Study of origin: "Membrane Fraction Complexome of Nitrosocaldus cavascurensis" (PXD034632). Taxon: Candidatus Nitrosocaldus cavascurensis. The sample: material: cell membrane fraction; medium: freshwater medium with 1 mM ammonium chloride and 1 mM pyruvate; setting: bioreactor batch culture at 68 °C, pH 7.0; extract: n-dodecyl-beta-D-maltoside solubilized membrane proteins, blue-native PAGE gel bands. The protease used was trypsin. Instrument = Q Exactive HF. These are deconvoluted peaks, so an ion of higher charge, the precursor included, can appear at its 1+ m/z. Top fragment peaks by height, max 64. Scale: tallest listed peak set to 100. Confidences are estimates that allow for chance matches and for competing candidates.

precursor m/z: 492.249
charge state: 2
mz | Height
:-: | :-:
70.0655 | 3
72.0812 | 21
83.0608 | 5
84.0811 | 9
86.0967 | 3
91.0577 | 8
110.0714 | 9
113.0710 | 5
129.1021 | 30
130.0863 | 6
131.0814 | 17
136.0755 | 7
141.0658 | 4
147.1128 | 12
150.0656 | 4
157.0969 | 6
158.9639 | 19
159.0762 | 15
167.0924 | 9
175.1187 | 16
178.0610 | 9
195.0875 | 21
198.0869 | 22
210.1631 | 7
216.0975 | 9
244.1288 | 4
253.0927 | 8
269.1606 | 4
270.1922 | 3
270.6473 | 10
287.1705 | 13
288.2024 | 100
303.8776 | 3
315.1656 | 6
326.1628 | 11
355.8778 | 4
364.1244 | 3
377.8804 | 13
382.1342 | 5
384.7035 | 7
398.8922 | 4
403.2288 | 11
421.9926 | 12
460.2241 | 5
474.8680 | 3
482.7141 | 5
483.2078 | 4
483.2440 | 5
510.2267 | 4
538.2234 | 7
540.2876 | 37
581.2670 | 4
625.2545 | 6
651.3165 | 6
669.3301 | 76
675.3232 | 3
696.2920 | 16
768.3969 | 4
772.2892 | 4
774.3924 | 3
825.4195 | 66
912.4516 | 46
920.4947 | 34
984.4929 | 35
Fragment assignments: y1 = 175.12, y2 = 288.20, y3 = 403.23, y4 = 540.29, y4^2 = 270.65, y5 = 669.33, y6 = 768.40, y6^2 = 384.70, y7 = 825.42, y8 = 912.45, b2 = 159.08, b3 = 216.10, b4 = 315.17, b6 = 581.27, b7 = 696.29, y2-H2O = 270.19, y5-H2O = 651.32, y5-H2O^2 = 326.16, b2-H2O = 141.07, b3-H2O = 198.09, a2 = 131.08, a4 = 287.17, prec-H2O^2 = 483.24, internal-GV-CO = 129.10, internal-GV = 157.10, internal-SGV = 244.13, internal-HD = 253.09, internal-EHD-H2O = 364.12, internal-EHD = 382.13, Imm-V = 72.08, Imm-L/I = 86.10, Imm-H = 110.07
First choice: ASGVEHDIR, probability 99%
Calculated monoisotopic mass: 982.4832 Da
Bonds covered: 8 of 8
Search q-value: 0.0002
Organism: Candidatus Nitrosocaldus
Observed mass: 982.483 Da
Stretches of unproven order: none